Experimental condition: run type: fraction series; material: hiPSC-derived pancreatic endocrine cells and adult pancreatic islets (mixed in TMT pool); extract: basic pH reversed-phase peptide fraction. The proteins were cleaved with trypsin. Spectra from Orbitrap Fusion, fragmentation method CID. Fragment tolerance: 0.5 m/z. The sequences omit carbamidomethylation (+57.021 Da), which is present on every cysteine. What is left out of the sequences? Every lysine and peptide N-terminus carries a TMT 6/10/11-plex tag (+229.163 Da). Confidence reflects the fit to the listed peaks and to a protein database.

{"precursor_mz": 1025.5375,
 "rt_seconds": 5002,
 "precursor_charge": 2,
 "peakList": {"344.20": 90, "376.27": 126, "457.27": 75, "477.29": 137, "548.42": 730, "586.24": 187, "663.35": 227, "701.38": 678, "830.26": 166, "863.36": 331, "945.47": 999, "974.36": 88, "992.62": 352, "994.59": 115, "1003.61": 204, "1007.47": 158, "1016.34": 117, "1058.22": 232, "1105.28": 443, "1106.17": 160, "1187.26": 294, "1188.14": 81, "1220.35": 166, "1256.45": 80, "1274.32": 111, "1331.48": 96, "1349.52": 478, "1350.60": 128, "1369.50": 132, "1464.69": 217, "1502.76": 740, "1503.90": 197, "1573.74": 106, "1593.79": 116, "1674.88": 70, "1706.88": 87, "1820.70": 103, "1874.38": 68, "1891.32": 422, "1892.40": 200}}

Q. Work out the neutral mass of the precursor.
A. By the relation M = (m/z − 1.00728) × 2, M is 2049.060 Da.

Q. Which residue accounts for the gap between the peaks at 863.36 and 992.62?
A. The observed gap, 129.26, agrees with the residue mass of glutamate (E), 129.04.

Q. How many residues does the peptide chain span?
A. Residues: 14.

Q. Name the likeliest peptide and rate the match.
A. NLEDEDIESIDATK
Reliability: near certain

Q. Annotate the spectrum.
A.
- 376.27: y1
- 477.29: y2
- 548.42: y3
- 663.35: y4
- 863.36: y6
- 992.62: y7
- 1105.28: y8
- 1220.35: y9
- 1349.52: y10
- 1464.69: y11
- 1593.79: y12
- 1706.88: y13
- 344.20: b1
- 457.27: b2
- 586.24: b3
- 701.38: b4
- 830.26: b5
- 945.47: b6
- 1274.32: b9
- 1502.76: b11
- 1573.74: b12
- 1674.88: b13
- 974.36: y7-H2O
- 1256.45: b9-H2O
- 1369.50: b10-H2O
- 1016.34: precursor-H2O²⁺
- 1106.17: y8 M+1
- 1350.60: y10 M+1
- 1503.90: b11 M+1

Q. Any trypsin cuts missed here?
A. None present.

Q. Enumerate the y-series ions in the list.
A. y1, y2, y3, y4, y6, y7, y8, y9, y10, y11, y12 and y13.

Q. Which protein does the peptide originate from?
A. Endoplasmic reticulum resident protein 27 (ERP27, Q96DN0), residues 118 to 131.